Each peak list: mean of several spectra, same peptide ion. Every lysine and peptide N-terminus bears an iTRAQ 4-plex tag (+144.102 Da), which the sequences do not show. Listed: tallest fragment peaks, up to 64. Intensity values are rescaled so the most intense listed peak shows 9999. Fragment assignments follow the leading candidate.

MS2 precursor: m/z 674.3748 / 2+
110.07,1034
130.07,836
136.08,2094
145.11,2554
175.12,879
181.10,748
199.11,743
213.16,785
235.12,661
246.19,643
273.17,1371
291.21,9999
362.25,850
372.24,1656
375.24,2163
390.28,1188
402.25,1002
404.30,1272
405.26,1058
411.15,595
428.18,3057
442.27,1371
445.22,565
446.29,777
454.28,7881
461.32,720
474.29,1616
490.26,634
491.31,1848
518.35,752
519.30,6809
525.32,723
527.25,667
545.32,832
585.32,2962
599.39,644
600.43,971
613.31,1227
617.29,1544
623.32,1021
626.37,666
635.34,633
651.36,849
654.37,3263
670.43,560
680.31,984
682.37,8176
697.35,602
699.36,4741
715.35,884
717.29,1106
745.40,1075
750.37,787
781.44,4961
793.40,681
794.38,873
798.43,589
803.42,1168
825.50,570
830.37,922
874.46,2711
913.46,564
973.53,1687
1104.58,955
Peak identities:
mz,ion
175.12,y1
375.24,y3
490.26,y4
803.42,y7
874.46,y8
1104.58,y10
474.29,b3
545.32,b4
745.40,b6
973.53,b8
446.29,a3
145.11,intact tag
Match: VMVAEALDISR
Probability: 99%
Alternative assignments: none in contention
Bonds covered: 7 of 10
Residues the ladder does not order: M2-V3, E5-A6, I9-S10

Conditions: The origin of the sample is Plasmodium falciparum. Method used for fragmentation: HCD.